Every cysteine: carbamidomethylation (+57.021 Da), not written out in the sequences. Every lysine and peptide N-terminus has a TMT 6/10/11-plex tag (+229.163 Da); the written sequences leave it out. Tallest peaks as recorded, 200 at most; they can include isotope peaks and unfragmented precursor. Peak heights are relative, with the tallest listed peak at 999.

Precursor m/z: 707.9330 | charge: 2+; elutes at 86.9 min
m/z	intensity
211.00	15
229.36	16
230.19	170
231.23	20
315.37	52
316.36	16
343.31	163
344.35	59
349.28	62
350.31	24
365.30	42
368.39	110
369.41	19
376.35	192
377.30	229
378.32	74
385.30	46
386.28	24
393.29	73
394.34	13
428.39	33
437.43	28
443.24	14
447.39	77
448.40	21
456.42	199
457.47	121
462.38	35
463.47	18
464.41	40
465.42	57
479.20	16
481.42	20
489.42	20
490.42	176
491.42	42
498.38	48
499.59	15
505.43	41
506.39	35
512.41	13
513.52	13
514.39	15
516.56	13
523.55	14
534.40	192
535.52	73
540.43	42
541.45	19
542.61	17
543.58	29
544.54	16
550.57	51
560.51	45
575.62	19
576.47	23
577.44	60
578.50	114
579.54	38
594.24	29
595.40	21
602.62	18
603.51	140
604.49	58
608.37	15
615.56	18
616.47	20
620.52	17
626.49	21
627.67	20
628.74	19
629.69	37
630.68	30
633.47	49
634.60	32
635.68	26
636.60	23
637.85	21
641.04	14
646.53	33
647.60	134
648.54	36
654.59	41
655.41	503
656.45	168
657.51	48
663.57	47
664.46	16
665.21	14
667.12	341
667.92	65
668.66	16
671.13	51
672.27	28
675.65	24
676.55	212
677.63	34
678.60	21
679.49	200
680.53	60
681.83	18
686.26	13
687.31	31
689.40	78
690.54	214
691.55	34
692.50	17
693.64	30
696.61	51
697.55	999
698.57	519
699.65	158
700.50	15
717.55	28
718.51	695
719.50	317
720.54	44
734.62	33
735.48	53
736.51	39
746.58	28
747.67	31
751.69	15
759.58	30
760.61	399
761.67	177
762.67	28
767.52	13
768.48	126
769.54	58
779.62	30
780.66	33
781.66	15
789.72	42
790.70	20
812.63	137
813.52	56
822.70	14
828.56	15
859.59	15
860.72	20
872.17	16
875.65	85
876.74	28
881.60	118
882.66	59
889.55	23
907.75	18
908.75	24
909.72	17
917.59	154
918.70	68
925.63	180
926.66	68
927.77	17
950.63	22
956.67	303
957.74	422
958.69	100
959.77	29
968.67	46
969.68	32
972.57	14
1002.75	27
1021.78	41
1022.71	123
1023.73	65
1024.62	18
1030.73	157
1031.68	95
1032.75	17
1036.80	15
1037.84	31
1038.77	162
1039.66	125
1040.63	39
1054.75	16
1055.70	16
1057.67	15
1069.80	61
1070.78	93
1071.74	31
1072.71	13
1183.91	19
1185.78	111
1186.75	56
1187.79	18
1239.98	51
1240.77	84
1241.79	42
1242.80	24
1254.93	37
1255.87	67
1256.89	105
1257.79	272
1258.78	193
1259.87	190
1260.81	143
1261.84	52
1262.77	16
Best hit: FLIDAQLPIR
Confidence: 99%
Modified residues: only the fixed ones | Error: -2.3 ppm | Cleavages seen: 8 of 9 | Protein: DUF5615 domain-containing protein (Synpcc7942_0532, Q31QV5) | Organism: Synechococcus elongatus | Observed mass: 1413.851 Da
Identified fragments: 368.39: y3-NH3+; 369.41: y3-NH3+ isotope; 377.30: b1+; 378.32: b1+ isotope; 385.30: y3+; 462.38: a2+; 490.42: b2+; 491.42: b2+ isotope; 498.38: y4+; 603.51: b3+; 604.49: b3+ isotope; 626.49: y5+; 679.49: y6-H2O+; 690.54: a4+; 697.55: y6+; 698.57: y6+ isotope; 718.51: b4+; 719.50: b4+ isotope; 812.63: y7+; 813.52: y7+ isotope; 917.59: b6+; 918.70: b6+ isotope; 925.63: y8+; 926.66: y8+ isotope; 1030.73: b7+; 1031.68: b7+ isotope; 1038.77: y9+; 1039.66: y9+ isotope; 1240.77: b9+; 1241.79: b9+ isotope

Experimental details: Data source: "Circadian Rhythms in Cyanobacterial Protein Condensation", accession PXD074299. organism=Synechococcus elongatus PCC 7942 = FACHB-805. The sample: strain: PCC 7942; time: dusk; extract: insoluble pellet fraction. Protease used: trypsin. Instrument = Orbitrap Fusion Lumos; fragmentation = CID. MS2 resolution: low (0.5 m/z tolerance).